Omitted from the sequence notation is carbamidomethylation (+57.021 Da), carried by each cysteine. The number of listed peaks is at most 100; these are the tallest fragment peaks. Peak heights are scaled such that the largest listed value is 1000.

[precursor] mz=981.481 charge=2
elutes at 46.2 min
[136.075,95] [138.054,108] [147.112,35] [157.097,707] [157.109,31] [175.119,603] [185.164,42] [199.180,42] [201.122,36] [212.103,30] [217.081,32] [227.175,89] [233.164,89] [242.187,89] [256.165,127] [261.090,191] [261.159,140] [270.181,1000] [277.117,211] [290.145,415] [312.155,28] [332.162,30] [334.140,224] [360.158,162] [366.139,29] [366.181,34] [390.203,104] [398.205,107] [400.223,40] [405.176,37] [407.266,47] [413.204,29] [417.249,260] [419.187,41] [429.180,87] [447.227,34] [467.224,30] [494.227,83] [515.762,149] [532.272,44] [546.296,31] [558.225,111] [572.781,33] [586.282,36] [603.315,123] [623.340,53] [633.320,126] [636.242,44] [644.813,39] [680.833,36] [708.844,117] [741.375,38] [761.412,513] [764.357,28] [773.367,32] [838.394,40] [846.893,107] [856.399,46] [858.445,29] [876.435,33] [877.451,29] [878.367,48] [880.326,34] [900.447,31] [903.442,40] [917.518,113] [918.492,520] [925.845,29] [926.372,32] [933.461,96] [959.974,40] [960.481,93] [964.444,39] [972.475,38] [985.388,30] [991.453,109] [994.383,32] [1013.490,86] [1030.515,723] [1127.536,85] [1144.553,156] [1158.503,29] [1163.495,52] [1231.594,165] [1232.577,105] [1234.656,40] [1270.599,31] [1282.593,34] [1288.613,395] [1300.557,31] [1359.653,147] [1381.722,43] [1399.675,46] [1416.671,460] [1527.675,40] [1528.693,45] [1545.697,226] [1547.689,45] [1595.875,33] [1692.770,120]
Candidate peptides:
#1 (+43.01)-LLFEGAGSNPGDKTLEDR: very high, 99%
Theoretical neutral mass: 1960.9490 Da; Bonds covered: 17 of 17; Stretches of unproven order: none
Peak identities: 270.181 [b2], 1030.515 [y9], 157.097 [b1], 175.119 [y1], 761.412 [y6], 1416.671 [y14], 290.145 [y2], 1288.613 [y12], 417.249 [b3], 1545.697 [y15], 334.140 [FEG internal], 277.117 [FE internal], 1231.594 [y11], 1144.553 [y10], 515.762 [y9++], 1359.653 [y13], 261.159 [LF internal], 633.320 [y5], 603.315 [b5], 1692.770 [y16], 708.844 [y14++], 846.893 [y16++], 398.205 [PGDK internal], 390.203 [LFE internal], 933.461 [y8], 242.187 [a2], 233.164 [LF-CO internal], 1013.490 [y9-NH3], 1127.536 [y10-NH3], 1528.693 [y15-NH3], 532.272 [y4], 419.187 [y3], 903.442 [y17++], 644.813 [y12++], 972.475 [parent-H2O++], 405.176 [FEGA internal], 876.435 [y7], 572.781 [y10++], 773.367 [y15++], 546.296 [b4], 157.109 [y1-H2O], 1270.599 [y12-H2O], 212.103 [NP internal], 764.357 [y15-H2O++]

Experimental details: Material from Homo sapiens was analysed. Sample conditions: material: lung tissue; clinical group: adjacent non-tumor lung; method: label-free LC-MS/MS, Q Exactive, basic reversed-phase fractionation; fraction: bRPLC fraction 12. Cleaved with trypsin. Ions fragmented via HCD.